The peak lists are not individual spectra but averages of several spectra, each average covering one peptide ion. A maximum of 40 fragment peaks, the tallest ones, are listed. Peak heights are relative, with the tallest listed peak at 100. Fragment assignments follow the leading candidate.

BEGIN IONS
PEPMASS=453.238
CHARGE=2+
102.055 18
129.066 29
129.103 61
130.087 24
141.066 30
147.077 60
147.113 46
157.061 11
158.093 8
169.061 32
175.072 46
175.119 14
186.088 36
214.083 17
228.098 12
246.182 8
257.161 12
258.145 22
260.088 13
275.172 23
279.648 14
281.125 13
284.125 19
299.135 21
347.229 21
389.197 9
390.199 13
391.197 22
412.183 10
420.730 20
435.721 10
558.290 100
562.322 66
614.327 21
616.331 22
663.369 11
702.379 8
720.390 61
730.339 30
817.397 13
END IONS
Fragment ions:
m/z 147.11: y1 +K
m/z 246.18: y2 +V
m/z 347.23: y3 +T
m/z 562.32: y5 +SQ
m/z 663.37: y6 +T
m/z 720.39: y7 +G
m/z 186.09: b2 +AN
m/z 129.10: y1-H2O
m/z 130.09: y1-NH3
m/z 702.38: y7-H2O
m/z 169.06: b2-NH3
m/z 158.09: a2
Putative IDs:
  ANGTSQTVK, 99%
Backbone bonds with an ion: 6 of 8
Taxon: Escherichia coli
Residues the ladder does not order: A1-N2, S5-Q6

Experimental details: The biological source of the sample is Escherichia coli. How were the ions fragmented? By HCD.